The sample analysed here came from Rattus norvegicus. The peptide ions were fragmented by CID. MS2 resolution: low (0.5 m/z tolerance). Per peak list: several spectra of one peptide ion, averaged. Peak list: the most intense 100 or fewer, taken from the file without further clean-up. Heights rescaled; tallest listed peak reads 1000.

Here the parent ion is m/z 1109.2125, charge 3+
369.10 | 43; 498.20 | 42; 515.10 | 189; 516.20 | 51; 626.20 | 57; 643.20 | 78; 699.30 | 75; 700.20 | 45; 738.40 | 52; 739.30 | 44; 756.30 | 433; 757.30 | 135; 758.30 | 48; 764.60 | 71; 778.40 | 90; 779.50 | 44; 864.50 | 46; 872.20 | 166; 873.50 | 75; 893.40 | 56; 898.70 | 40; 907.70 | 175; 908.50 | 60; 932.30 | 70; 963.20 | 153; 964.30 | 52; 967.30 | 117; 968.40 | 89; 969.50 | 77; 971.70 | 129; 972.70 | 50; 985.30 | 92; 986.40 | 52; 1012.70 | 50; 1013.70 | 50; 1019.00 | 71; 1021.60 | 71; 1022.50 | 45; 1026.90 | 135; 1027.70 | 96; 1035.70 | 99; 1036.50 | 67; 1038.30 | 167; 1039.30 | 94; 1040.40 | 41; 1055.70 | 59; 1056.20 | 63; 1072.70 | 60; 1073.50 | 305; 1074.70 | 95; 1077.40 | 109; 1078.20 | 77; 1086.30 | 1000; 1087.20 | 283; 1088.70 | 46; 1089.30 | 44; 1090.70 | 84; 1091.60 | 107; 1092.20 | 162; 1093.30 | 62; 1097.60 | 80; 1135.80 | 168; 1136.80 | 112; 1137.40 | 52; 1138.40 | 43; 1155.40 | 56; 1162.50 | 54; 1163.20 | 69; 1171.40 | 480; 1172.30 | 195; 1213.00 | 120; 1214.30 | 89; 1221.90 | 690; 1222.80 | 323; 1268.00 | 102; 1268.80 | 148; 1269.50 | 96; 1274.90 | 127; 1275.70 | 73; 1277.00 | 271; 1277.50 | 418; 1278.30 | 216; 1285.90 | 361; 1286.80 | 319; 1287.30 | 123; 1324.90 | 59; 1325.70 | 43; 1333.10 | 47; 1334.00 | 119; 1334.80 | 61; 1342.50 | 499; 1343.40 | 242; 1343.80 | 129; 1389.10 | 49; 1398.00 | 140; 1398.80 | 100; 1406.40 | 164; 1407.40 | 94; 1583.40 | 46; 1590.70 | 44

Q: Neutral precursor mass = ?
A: Applying (m/z − 1.00728) × 3 yields 3324.616 Da.

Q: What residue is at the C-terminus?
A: K, lysine.

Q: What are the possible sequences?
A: C(pyrocam)QNEQLQTAVTQQASQIQQHKDQYNLLK (99%)

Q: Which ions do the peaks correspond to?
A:
b3-NH3	369.10
b4-NH3	498.20
b4	515.10
b4 isotope	516.20
b5-NH3	626.20
b5	643.20
b6	756.30
b6 isotope	757.30
y12++	764.60
y6	778.40
y6 isotope	779.50
y14++	872.20
y7	893.40
y15++	907.70
b8-H2O	967.30
y16++	971.70
b8 or b25+++	985.30
y8	1021.60
y8 isotope	1022.50
y17++	1035.70
b9-H2O	1038.30
b9-H2O isotope	1039.30
y18++	1086.30
y19++	1135.80
b10	1155.40
y20++	1171.40
y21++	1221.90
b22++	1274.90
y22++	1285.90
y23++	1342.50
y24++	1406.40

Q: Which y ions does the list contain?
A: y6, y7, y8, y12, y14, y15, y16, y17, y18, y19, y20, y21, y22, y23 and y24.

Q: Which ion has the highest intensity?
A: m/z 1086.30 = y18++; the last 18 residues (TQQASQIQQHKDQYNLLK), charge 2+.